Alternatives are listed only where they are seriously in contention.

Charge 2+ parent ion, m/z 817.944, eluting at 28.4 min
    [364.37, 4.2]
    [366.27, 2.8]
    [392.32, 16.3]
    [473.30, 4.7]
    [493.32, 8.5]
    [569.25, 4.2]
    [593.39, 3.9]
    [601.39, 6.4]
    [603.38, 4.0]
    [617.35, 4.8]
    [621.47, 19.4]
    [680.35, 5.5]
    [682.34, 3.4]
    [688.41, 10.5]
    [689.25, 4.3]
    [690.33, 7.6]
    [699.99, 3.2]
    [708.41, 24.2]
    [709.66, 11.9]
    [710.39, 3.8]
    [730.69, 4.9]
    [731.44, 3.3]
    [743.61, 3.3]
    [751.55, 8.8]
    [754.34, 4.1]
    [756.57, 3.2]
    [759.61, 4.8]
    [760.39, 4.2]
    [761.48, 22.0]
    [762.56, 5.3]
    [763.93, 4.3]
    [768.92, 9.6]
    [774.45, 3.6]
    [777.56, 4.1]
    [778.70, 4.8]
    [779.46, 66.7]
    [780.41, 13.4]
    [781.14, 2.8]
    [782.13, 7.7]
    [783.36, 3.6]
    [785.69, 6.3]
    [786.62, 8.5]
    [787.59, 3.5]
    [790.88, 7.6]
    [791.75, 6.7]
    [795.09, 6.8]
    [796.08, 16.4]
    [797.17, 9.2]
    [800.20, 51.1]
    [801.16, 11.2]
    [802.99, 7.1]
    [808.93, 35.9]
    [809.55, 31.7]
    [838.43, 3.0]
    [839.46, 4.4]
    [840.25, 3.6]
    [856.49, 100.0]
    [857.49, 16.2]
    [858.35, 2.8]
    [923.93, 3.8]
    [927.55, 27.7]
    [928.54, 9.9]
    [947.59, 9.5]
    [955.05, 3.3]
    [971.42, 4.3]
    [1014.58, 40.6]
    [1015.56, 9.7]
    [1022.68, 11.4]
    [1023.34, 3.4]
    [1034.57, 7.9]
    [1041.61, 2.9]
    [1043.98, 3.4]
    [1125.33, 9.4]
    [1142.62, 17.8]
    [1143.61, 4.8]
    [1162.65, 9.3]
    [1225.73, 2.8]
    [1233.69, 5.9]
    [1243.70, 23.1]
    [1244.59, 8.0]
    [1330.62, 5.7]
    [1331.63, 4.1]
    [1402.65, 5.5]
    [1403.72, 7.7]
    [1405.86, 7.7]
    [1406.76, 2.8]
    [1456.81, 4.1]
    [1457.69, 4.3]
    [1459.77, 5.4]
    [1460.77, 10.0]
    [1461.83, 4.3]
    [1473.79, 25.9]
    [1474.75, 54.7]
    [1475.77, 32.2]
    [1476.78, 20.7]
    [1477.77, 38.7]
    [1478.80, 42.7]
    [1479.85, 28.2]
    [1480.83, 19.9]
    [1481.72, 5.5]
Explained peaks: 473.30 y4, 601.39 y5 +Q, 688.41 y6 +S, 856.49 y8 +PA, 927.55 y9 +A, 1014.58 y10 +S, 1142.62 y11 +Q, 1243.70 y12 +T, 392.32 b1 +[+304.2071]-S, 493.32 b2 +T, 621.47 b3 +Q, 708.41 b4 +S, 779.46 b5 +A, 947.59 b7 +PA, 1034.57 b8 +S, 1162.65 b9 +Q, 1233.69 b10 +A, 1460.77 b12 +NL, 838.43 y8-H2O, 839.46 y8-NH3, 1225.73 y12-H2O, 603.38 b3-H2O, 690.33 b4-H2O, 761.48 b5-H2O, 1330.62 b11-NH3, 364.37 a1, 593.39 a3, 680.35 a4, 751.55 a5, 808.93 parent-H2O^2, 689.25 y6 13C, 780.41 b5 13C, 857.49 y8 13C, 928.54 y9 13C, 1015.56 y10 13C, 1143.61 y11 13C, 1244.59 y12 13C, 1331.63 b11-NH3 13C, 1461.83 b12 13C
Call: [+304.2071]-STQSAPASQANLR
Confidence: 99%
Elemental formula: C61[13C]7H116N20[15N]2O24; Theoretical neutral mass: 1633.8708 Da; Explained intensity: 48%; Bond coverage: 10 of 12; Order not shown by the fragments: P6-A7, N11-L12

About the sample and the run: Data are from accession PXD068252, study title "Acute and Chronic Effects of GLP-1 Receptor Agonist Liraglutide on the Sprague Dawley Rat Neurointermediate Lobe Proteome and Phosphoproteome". The specimen is from Rattus norvegicus. Sample details: material: neurointermediate lobe of pituitary; strain: Sprague Dawley; fraction: 10. The protease here was trypsin. Instrument used: Orbitrap Fusion Lumos. Fragmentation used: CID. The fragment scans are low resolution (about ±0.5 m/z).